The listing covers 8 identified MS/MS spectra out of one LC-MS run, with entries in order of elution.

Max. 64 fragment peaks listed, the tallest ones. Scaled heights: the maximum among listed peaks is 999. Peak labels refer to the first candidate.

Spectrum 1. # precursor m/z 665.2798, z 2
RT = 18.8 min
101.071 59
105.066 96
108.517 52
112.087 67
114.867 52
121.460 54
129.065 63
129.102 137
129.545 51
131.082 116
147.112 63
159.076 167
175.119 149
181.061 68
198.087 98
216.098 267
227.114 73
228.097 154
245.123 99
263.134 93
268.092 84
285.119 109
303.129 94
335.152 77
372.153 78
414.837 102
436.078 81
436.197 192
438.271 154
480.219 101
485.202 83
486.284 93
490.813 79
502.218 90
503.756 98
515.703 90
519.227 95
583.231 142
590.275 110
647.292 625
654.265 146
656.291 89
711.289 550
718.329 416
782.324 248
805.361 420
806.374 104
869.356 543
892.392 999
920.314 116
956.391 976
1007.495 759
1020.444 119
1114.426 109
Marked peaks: 101.071 = imm(Q) | 112.087 = imm(R-NH3) | 131.082 = a2 | 159.076 = b2 | 175.119 = y1 | 198.087 = internal SAG-H2O | 216.098 = internal SAG | 228.097 = b3-H2O | 285.119 = internal SSQ-H2O | 303.129 = internal SSQ | 335.152 = y2 | 436.197 = y3 | 583.231 = y4 | 647.292 = y6-CH4SO | 654.265 = y5 | 711.289 = y6 | 718.329 = y7-CH4SO | 782.324 = y7 | 805.361 = y8-CH4SO | 869.356 = y8 | 892.392 = y9-CH4SO | 956.391 = y9 | 1020.444 = y10-CH4SO
Proposed peptide: ASSQSSAGAM[Oxidation]TC[Carbamidomethyl]R
How sure: 0.99
Bond coverage: 10 of 12
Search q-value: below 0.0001
Protein match: Myomesin 2 (Myom2, Q14BI5)
Organism: Mus musculus
Residues the ladder does not order: A1-S2, S3-Q4

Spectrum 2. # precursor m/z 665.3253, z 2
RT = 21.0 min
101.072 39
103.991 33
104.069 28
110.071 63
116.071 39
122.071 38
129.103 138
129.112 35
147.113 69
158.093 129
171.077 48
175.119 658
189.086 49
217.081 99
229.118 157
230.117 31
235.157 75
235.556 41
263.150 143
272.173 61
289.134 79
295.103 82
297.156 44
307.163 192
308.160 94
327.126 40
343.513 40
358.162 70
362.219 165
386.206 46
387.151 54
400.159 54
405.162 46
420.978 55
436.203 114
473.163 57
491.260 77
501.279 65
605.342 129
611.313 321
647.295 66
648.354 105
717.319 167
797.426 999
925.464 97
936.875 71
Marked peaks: 101.072 = imm(Q) | 129.112 = imm(R) | 158.093 = y1-NH3 | 171.077 = b2-H2O | 175.119 = y1 | 189.086 = b2 | 272.173 = y2 | 297.156 = internal QPA | 387.151 = b4-H2O | 405.162 = b4 | 501.279 = y4 | 797.426 = y7
Proposed peptide: STDTQPAQTQPR
How sure: 0.98
Bond coverage: 6 of 11
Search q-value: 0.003
Protein match: Alpha-protein kinase 3 (Alpk3, Q924C5)
Organism: Mus musculus
Residues the ladder does not order: S1-T2, D3-T4, P6-Q8, T9-Q10

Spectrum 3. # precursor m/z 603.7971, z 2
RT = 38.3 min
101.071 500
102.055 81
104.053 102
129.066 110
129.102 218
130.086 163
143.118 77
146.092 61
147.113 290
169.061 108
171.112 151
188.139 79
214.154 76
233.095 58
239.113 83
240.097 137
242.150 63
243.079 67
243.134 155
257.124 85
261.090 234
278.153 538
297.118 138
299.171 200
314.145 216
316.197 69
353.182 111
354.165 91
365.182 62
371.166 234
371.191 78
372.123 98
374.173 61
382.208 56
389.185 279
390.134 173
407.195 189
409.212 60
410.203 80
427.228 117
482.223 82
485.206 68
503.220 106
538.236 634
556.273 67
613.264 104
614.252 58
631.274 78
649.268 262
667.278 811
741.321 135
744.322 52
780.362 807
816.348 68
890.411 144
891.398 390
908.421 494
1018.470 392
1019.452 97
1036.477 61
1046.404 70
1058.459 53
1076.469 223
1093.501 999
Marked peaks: 101.071 = imm(Q) | 102.055 = imm(E) | 104.053 = imm(M) | 129.102 = y1-H2O | 130.086 = y1-NH3 | 143.118 = a2 | 147.113 = y1 | 171.112 = b2 | 214.154 = internal QI-CO | 233.095 = internal EM-CO | 242.150 = internal QI | 243.079 = internal EM-H2O | 243.134 = internal IE | 257.124 = internal QQ | 261.090 = internal EM | 278.153 = y2 | 299.171 = b3 | 314.145 = internal GQQ | 353.182 = internal QIE-H2O | 371.191 = internal QIE | 372.123 = internal EME-H2O | 374.173 = internal IEM | 389.185 = y3-H2O | 390.134 = internal EME | 407.195 = y3 | 410.203 = b4-NH3 | 427.228 = b4 | 503.220 = internal IEME | 538.236 = y4 | 649.268 = y5-H2O | 667.278 = y5 | 780.362 = y6 | 890.411 = y7-H2O | 891.398 = y7-NH3 | 908.421 = y7 | 1018.470 = y8-H2O | 1019.452 = y8-NH3 | 1036.477 = y8 | 1076.469 = y9-NH3 | 1093.501 = y9
Proposed peptide: IGQQIEMEMK
How sure: 0.99
Bond coverage: 9 of 9
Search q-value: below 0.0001
Protein match: Titin (Ttn, A2ASS6)
Organism: Mus musculus
Residues the ladder does not order: none

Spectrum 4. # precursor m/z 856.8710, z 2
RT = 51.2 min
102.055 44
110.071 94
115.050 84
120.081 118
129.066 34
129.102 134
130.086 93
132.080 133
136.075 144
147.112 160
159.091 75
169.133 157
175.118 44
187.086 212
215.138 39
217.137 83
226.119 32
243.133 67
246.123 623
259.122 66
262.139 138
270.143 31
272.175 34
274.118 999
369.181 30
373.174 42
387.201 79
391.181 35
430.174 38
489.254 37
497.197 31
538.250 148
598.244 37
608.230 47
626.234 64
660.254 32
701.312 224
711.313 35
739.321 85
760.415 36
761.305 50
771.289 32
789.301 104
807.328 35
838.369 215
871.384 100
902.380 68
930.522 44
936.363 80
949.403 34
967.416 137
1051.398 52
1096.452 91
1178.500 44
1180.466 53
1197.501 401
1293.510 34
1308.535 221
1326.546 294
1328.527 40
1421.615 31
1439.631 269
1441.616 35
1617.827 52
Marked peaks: 102.055 = imm(E) | 110.071 = imm(H) | 120.081 = imm(F) | 129.102 = y1-H2O | 130.086 = y1-NH3 | 136.075 = imm(Y) | 147.112 = y1 | 159.091 = imm(W) | 215.138 = internal IE-CO | 243.133 = internal IE | 246.123 = a2 | 262.139 = y2 | 274.118 = b2 | 373.174 = y3-H2O | 387.201 = b3 | 391.181 = y3 | 430.174 = internal EHY | 497.197 = internal TEEH | 538.250 = y4 | 701.312 = y5 | 711.313 = y11-H2O++ | 838.369 = y6 | 949.403 = y7-H2O | 967.416 = y7 | 1096.452 = y8 | 1180.466 = y9-NH3 | 1197.501 = y9 | 1308.535 = y10-H2O | 1326.546 = y10 | 1421.615 = y11-H2O | 1439.631 = y11
Proposed peptide: SWIETEEHYFEDK
How sure: 0.90
Bond coverage: 11 of 12
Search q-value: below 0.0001
Protein match: Ryanodine receptor 2 (Ryr2, E9Q401)
Organism: Mus musculus
Residues the ladder does not order: S1-W2

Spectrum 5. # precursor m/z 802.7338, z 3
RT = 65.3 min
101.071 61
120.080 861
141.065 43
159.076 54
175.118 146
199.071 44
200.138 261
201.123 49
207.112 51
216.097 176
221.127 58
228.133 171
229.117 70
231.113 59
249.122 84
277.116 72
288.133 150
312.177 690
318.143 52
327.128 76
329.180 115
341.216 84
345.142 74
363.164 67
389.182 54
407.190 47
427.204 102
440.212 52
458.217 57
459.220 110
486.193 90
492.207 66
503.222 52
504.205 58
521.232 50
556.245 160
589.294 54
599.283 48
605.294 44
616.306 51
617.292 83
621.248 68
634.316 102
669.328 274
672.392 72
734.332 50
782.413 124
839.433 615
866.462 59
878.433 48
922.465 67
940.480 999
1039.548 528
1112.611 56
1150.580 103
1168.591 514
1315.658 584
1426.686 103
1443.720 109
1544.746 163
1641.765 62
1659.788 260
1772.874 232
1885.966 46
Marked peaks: 101.071 = imm(Q) | 120.080 = imm(F) | 141.065 = b2-H2O | 159.076 = b2 | 175.118 = y1 | 200.138 = internal NI-CO | 201.123 = internal VT | 216.097 = internal TN | 221.127 = internal FT-CO | 228.133 = internal NI | 229.117 = internal ID | 231.113 = internal FT-H2O | 249.122 = internal FT | 277.116 = internal FE | 288.133 = b3-H2O | 312.177 = y2 | 327.128 = internal DTQ-H2O | 329.180 = internal TNI | 341.216 = internal NII | 345.142 = internal DTQ | 363.164 = internal FTN | 389.182 = b4-H2O | 407.190 = b4 | 427.204 = y3 | 492.207 = internal DTQF | 503.222 = b5-H2O | 504.205 = b5-NH3 | 521.232 = b5 | 556.245 = y4 | 616.306 = b6-H2O | 617.292 = b6-NH3 | 634.316 = b6 | 669.328 = y5 | 782.413 = y6 | 839.433 = y7 | 878.433 = y15-NH3++ | 922.465 = y8-H2O | 940.480 = y8 | 1039.548 = y9 | 1150.580 = y10-H2O | 1168.591 = y10 | 1315.658 = y11 | 1426.686 = y12-NH3 | 1443.720 = y12 | 1641.765 = y14-H2O | 1659.788 = y14 | 1772.874 = y15 | 1885.966 = y16
Proposed peptide: ASFTNIIDTQFEVTGLLEDHR
How sure: 0.99
Bond coverage: 17 of 20
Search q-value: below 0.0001
Protein match: Titin (Ttn, A2ASS6)
Organism: Mus musculus
Residues the ladder does not order: A1-S2, F3-T4, D8-T9

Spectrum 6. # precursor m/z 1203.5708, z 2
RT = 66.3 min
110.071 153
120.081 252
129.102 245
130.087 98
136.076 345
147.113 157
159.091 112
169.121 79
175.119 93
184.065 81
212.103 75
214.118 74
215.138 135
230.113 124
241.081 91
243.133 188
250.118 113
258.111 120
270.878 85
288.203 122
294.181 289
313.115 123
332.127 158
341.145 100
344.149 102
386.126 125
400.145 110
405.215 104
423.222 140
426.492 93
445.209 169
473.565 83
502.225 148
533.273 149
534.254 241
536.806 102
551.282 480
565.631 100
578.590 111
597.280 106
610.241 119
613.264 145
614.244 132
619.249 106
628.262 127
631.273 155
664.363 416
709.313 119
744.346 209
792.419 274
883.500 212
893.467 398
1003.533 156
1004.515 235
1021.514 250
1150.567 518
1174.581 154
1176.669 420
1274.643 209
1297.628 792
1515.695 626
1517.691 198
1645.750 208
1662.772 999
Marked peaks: 120.081 = imm(F) | 129.102 = y1-H2O | 130.087 = y1-NH3 | 147.113 = y1 | 212.103 = internal QT-H2O | 214.118 = internal NV | 215.138 = a2 | 230.113 = internal QT | 243.133 = b2 | 294.181 = y2 | 405.215 = y3-H2O | 423.222 = y3 | 533.273 = y4-H2O | 534.254 = y4-NH3 | 551.282 = y4 | 628.262 = b7-NH3 | 664.363 = y5 | 744.346 = b8 | 792.419 = y6 | 893.467 = y7 | 1003.533 = y8-H2O | 1004.515 = y8-NH3 | 1021.514 = y8 | 1150.567 = y9 | 1297.628 = y10 | 1515.695 = y12 | 1645.750 = y13-NH3 | 1662.772 = y13
Proposed peptide: IEGGSSNVFSMFEQTQIQEFK
How sure: 0.99
Bond coverage: 13 of 20
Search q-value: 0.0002
Residues the ladder does not order: I1-E2, G3-V8, S10-M11

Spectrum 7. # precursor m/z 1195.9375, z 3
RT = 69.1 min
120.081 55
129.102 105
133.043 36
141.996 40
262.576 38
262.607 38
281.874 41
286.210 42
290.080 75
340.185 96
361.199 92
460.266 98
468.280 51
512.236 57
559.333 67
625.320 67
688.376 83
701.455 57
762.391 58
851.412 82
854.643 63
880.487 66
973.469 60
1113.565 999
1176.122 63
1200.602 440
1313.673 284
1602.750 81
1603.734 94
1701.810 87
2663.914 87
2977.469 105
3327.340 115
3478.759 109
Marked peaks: 120.081 = imm(F) | 133.043 = imm(C(cam)) | 290.080 = internal C[Carbamidomethyl]E | 340.185 = internal PLE | 361.199 = y2 | 460.266 = y3 | 468.280 = internal KPLE | 512.236 = internal PVEGE | 559.333 = y4 | 625.320 = internal PVEGEL | 688.376 = y5 | 762.391 = b15-H2O++ | 851.412 = y14++ | 880.487 = b8-H2O | 973.469 = y16++ | 1113.565 = y9 | 1200.602 = y10 | 1313.673 = y11 | 1602.750 = y13 | 1701.810 = y14
Proposed peptide: FSKPLEPVEGELGGTVMLVC[Carbamidomethyl]ELSPEQAEVVWR
How sure: 0.90
Bond coverage: 10 of 31
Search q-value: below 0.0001
Protein match: Obscurin (Obscn, A2AAJ9)
Organism: Mus musculus
Residues the ladder does not order: F1-V16, M17-L18, C20-E21, P24-A27, W31-R32

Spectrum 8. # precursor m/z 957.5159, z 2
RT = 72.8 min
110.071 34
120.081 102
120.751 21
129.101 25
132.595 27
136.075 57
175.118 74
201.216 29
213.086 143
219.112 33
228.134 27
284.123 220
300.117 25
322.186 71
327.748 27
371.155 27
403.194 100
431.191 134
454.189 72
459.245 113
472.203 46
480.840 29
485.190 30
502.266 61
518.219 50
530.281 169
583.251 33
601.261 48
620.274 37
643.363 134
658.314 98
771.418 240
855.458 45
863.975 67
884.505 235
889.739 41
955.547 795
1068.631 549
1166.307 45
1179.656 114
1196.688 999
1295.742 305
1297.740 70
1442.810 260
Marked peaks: 110.071 = imm(H) | 120.081 = imm(F) | 175.118 = y1 | 213.086 = internal PD | 219.112 = internal AF | 228.134 = internal VQ | 284.123 = internal PDA | 300.117 = internal SPD | 322.186 = y2 | 371.155 = internal SPDA | 431.191 = internal PDAF | 454.189 = b5-H2O | 459.245 = y3 | 472.203 = b5 | 530.281 = y4 | 601.261 = b6-H2O | 643.363 = y5 | 658.314 = internal PDAFVQ | 771.418 = y6 | 884.505 = y7 | 955.547 = y8 | 1068.631 = y9 | 1179.656 = y10-NH3 | 1196.688 = y10 | 1295.742 = y11 | 1442.810 = y12
Proposed peptide: TSPDAFVQIALQLAHFR
How sure: 0.99
Bond coverage: 12 of 16
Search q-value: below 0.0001
Protein match: Carnitine O-palmitoyltransferase 1, muscle isoform (Cpt1b, Q924X2)
Organism: Mus musculus
Residues the ladder does not order: T1-A5

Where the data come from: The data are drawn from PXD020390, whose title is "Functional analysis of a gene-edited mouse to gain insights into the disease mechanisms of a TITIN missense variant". Sample source (organism): Mus musculus. The study characterises a CRISPR-edited mouse carrying the titin A178D missense variant, which is linked to non-compaction and dilated cardiomyopathy, to find the disease mechanism. Unsupervised proteomics compared hearts from wild-type and homozygous A178D littermates, with the myofilament and cytoplasmic protein fractions analysed separately. Experimental condition: material: heart. Digestion protease: trypsin. The mass spectrometer was Q Exactive.